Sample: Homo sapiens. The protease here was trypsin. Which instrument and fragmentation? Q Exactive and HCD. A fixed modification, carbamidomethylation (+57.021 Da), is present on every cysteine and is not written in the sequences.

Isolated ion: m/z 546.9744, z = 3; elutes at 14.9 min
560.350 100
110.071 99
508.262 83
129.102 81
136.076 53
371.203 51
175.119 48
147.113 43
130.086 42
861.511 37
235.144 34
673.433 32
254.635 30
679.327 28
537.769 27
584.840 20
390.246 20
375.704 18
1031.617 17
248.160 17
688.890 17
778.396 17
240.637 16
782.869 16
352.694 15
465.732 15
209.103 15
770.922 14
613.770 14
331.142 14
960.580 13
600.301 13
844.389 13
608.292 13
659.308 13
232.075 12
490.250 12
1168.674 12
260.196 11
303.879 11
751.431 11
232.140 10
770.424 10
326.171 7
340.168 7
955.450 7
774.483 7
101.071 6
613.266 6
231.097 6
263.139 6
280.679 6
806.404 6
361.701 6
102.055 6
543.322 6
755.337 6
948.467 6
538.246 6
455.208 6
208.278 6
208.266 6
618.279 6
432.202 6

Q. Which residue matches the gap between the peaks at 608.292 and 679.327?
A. Measured gap 71.035 versus residue mass 71.037: a match to alanine (A).

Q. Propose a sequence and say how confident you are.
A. VYAHHAVSTLGISKR (confidence 99%)

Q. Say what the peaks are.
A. y1+ +R = 175.119; y3+ +SK = 390.246; y5+ +GI = 560.350; y5++ = 280.679; y6+ +L = 673.433; y7+ +T = 774.483; y8+ +S = 861.511; y9+ +V = 960.580; y10+ +A = 1031.617; y11+ +H = 1168.674; y11++ = 584.840; y13++ +AH = 688.890; y14++ +Y = 770.424; b2+ +VY = 263.139; b5+ +AHH = 608.292; b6+ +A = 679.327; b6++ = 340.168; b7+ +V = 778.396; y5-NH3+ = 543.322; b9-H2O+ = 948.467; a2+ = 235.144; internal AH = 209.103; Imm-H = 110.071; Imm-Y = 136.076; y14++ isotope = 770.922